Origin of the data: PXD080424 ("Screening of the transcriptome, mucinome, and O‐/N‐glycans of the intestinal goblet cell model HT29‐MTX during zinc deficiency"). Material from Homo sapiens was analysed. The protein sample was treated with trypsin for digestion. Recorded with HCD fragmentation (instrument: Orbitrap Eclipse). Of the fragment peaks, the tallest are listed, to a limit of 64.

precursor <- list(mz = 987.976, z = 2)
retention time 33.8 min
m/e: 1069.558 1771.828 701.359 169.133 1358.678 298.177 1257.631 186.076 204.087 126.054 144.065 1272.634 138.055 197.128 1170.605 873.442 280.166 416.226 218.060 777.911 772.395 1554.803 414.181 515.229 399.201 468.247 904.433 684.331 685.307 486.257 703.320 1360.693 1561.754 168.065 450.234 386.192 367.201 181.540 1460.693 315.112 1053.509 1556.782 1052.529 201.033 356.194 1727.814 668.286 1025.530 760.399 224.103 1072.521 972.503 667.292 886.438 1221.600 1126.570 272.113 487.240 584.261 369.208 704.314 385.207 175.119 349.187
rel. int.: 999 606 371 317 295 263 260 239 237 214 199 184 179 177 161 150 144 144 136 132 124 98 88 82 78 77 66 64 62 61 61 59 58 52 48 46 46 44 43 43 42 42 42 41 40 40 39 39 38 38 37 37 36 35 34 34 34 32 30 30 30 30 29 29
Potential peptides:
1) GC(+57.02)PVTSTPVTAPSTPSGR + O-linked sugar of composition HexNAc1 (+203.079 Da) (site open), fairly high
Precursor neutral mass: 1973.937 Da
Assigned peaks: 138.055: ox HexNAc fragment; 144.065: ox HexNAc fragment; 168.065: ox HexNAc-2H2O; 169.133: internal PV-CO; 175.119: y1; 186.076: ox HexNAc-H2O; 197.128: internal PV; 204.087: ox HexNAc; 218.060: b2; 280.166: internal PVT-H2O; 298.177: internal PVT; 315.112: b3; 385.207: internal PVTS; 399.201: y4-NH3; 414.181: b4; 416.226: y4; 486.257: internal PVTST; 515.229: b5; 684.331: y7-NH3; 701.359: y7; 772.395: y8; 777.911: y16++; 873.442: y9; 886.438: Y0++; 972.503: y10; 1052.529: y11-NH3; 1053.509: b11-H2O; 1069.558: y11; 1170.605: y12; 1257.631: y13; 1358.678: y14; 1554.803: y16